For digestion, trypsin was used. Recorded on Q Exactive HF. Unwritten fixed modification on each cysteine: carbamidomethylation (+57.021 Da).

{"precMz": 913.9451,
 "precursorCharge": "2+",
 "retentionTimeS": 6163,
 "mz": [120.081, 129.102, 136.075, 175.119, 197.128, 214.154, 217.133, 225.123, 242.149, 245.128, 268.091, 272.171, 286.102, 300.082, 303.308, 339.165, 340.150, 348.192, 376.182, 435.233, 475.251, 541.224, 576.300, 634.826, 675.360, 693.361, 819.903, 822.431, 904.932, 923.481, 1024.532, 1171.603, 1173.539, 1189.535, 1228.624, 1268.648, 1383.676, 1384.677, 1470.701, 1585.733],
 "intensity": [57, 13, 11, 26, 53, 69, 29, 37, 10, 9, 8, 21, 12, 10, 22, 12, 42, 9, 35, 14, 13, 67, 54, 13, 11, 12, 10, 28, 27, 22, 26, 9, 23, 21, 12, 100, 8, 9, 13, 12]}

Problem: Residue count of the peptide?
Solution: 16 residues.

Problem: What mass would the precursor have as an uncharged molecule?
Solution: Neutral mass: 1825.876 Da; formula: (m/z − 1.00728) × 2.

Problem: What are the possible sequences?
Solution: QLDSDPFTTFVTVNDK - 99%

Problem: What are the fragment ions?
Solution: 1268.648 (y11); 214.154 (a2); 541.224 (b5-18); 120.081 (imm(F)); 576.300 (y5); 340.150 (b3-17); 225.123 (b2-17); 376.182 (y3); 217.133 (int PF-28); 822.431 (y7); 904.932 (p-18^2); 1024.532 (y9); 923.481 (y8); 1470.701 (y13); 475.251 (y4); 129.102 (y1-18); 634.826 (y11^2); 1585.733 (y14); 339.165 (b3-18); 693.361 (int PFTTFV); 675.360 (y6); 242.149 (b2); 245.128 (int PF); 1171.603 (y10); 1384.677 (y12 isotope); 348.192 (int TFV); 1383.676 (y12)